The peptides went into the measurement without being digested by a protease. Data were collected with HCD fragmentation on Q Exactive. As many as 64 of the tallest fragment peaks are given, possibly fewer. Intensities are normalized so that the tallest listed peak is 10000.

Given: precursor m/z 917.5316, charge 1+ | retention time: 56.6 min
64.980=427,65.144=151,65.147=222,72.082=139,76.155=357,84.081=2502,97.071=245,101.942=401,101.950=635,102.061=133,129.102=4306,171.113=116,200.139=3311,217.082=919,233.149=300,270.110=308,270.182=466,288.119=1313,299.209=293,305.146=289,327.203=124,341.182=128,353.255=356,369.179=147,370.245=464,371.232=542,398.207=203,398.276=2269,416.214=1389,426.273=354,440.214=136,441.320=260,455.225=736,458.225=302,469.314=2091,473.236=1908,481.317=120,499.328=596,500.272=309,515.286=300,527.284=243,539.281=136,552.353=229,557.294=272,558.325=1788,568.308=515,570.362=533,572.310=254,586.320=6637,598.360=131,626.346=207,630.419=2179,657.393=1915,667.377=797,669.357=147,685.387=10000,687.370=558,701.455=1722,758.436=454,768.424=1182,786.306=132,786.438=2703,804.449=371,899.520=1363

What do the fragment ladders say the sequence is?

Taking the precursor at m/z 917.5316 with its charge of 1+, we get a neutral mass of 916.524 Da.

Beginning at water plus a proton (19.018), read the y ions from the C-terminus:
y2 233.149: +214.131 = possibly L/I + T
y ion 630.419: +397.270 = an open gap
y ion 701.455: +71.036 = A
Last y ion to MH+: 216.08 = possibly C + L/I, or D + T, or E + S

b series | from N-terminus | start H+ (1.007):
b2 217.082: +216.075 = possibly C + L/I, or D + T, or E + S
b3 288.119: +71.037 = A
b4 416.214: +128.095 = K
b5 473.236: +57.022 = G
b6 586.320: +113.084 = L/I
b7 685.387: +99.067 = V
b8 786.438: +101.051 = T
From the end of the b ladder to the whole peptide (MH+, less water): 113.08 = L/I

That gives <gap 216.075>AKGLVTL; these steps do not settle the rest. Mass does not tell L from I, so L stands for either.

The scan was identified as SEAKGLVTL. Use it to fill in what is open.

216.075: SE, 216.075 by calculation
Total: 916.523 Da calculated, 916.524 Da from the precursor.

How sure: confident
Explained peaks: 685.387 (b7), 586.320 (b6), 200.139 (internal AK), 786.438 (b8), 84.081 (Imm-K-NH3), 398.276 (internal KGLV), 630.419 (y6), 657.393 (a7), 473.236 (b5), 558.325 (a6), 701.455 (y7), 416.214 (b4), 899.520 (parent-H2O), 288.119 (b3), 768.424 (b8-H2O), 217.082 (b2), 667.377 (b7-H2O), 455.225 (b5-H2O), 371.232 (internal GLVT), 568.308 (b6-H2O), 270.182 (internal GLV), 370.245 (internal AKGL), 758.436 (a8), 233.149 (y2), 299.209 (internal KGL), 398.207 (b4-H2O), 72.082 (Imm-V), 171.113 (internal GL)